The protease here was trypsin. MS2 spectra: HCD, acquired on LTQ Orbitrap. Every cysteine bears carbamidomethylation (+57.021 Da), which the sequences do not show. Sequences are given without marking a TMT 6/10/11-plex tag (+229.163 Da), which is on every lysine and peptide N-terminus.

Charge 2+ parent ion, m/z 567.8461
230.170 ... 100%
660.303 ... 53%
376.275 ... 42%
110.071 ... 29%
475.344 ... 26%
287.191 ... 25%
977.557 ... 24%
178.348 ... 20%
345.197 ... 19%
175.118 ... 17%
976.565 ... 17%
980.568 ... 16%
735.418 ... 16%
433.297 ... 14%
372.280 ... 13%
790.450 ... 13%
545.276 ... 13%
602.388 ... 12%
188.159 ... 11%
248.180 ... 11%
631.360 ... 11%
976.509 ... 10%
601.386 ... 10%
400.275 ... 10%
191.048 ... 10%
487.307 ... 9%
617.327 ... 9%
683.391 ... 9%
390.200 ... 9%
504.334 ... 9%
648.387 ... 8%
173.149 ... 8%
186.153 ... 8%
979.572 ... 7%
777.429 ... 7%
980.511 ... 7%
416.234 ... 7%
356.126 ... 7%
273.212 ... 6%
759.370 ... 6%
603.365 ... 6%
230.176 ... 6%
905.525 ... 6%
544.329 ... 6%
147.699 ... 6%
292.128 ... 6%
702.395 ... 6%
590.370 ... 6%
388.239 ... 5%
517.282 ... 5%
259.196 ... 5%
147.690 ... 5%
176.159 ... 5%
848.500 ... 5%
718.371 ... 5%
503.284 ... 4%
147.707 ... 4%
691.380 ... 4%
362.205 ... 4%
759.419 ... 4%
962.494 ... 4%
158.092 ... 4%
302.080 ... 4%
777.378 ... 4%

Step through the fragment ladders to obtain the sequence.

For precursor m/z 567.8461 and charge 2+: neutral mass 1133.678 Da.

y ladder as read from the C-terminus, with water plus a proton (19.018) as the base:
y1 376.275: +357.257 = K(+229.16)
y2 433.297: +57.022 = G
y3 504.334: +71.037 = A
y5 648.387: +144.053 = perhaps G + S (order unknown)
y6 735.418: +87.031 = S
y7 848.500: +113.082 = L/I
The whole peptide (MH+) lies 286.18 above the last y ion, matching G with the terminal +229.16

The b-ion series, read from the N-terminus, with a start of 1.007 (one proton):
b1 287.191: +286.184 = G with the terminal +229.16
b2 400.275: +113.084 = L/I
b3 487.307: +87.032 = S
b4 544.329: +57.022 = G
b5 631.360: +87.031 = S
b6 702.395: +71.035 = A
b7 759.419: +57.024 = G
Final b -> MH+ less water: 357.26 = K(+229.16)

We match the spectrum to GISGSAGK, calculated mass 1133.681 Da. Caveat: nothing in these steps tells L from I.

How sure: 0.99
Annotated peaks:
230.170: tag ion
259.196: a1
287.191: b1
372.280: a2
376.275: y1
400.275: b2
433.297: y2
487.307: b3
504.334: y3
544.329: b4
603.365: a5
631.360: b5
648.387: y5
702.395: b6
735.418: y6
759.419: b7
848.500: y7